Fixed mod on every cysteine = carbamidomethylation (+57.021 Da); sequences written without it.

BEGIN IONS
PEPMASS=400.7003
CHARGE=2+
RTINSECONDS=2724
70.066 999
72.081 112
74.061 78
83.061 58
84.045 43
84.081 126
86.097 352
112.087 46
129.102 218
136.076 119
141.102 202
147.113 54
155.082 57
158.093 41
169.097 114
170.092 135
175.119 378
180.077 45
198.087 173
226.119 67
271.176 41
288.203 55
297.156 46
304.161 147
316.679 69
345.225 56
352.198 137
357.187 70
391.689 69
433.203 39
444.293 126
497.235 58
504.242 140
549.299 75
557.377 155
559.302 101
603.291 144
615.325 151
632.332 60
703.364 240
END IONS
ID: NGPVEER
Match confidence: low, 55%
Other possibilities: none found
Precursor neutral mass: 799.386 Da
Peaks accounted for:
P immonium 70.07
V immonium 72.08
E-H2O immonium 84.05
R-NH3 immonium 112.09
y1-NH3 158.09
y1 175.12
y2 304.16
precursor-H2O++ 391.69
y3 433.20
b5 497.24

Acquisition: The sample was sourced from Homo sapiens. Recorded for this sample: material: cells; extract: anti-Flag immunoprecipitation. The protease here was trypsin. These are HCD spectra acquired on Q Exactive HF.